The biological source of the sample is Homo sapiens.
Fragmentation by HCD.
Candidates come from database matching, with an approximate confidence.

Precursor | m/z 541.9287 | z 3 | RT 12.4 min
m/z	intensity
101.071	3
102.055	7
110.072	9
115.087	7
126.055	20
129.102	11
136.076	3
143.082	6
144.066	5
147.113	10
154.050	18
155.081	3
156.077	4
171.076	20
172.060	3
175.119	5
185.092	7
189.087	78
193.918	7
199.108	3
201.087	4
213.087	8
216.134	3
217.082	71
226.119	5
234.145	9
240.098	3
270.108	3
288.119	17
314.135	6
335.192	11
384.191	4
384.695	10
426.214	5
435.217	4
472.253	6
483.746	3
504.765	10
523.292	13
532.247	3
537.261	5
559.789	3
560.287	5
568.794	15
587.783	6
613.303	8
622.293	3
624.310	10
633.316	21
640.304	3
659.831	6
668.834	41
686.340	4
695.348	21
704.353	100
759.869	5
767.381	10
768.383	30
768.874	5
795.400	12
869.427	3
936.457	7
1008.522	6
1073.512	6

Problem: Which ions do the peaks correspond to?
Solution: 147.113 y1; 234.145 y2; 335.192 y3; 472.253 y4; 795.400 y7; 1008.522 y9; 504.765 y9(2+); 568.794 y10(2+); 633.316 y11(2+); 668.834 y12(2+); 704.353 y13(2+); 768.874 y14(2+); 217.082 b2; 288.119 b3; 129.102 y1-H2O; 216.134 y2-H2O; 559.789 y10-H2O(2+); 624.310 y11-H2O(2+); 659.831 y12-H2O(2+); 695.348 y13-H2O(2+); 759.869 y14-H2O(2+); 270.108 b3-H2O; 189.087 a2; 115.087 internal-AA-CO; 143.082 internal-AA; 201.087 internal-EA; 101.071 imm. Q; 102.055 imm. E; 110.072 imm. H

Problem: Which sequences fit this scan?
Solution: SEAAEQGRPPEHTSK
Confidence: confident, 99%
Competing matches: none found

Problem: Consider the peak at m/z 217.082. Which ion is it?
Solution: m/z 217.082, ion b2, the first 2 residues (SE), charge 1+.

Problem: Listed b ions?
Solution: b2 and b3.

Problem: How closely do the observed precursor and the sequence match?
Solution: Error in ppm: -0.4 (calculated m/z 541.9289).

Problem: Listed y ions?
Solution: y1, y2, y3, y4, y7, y9, y10, y11, y12, y13 and y14.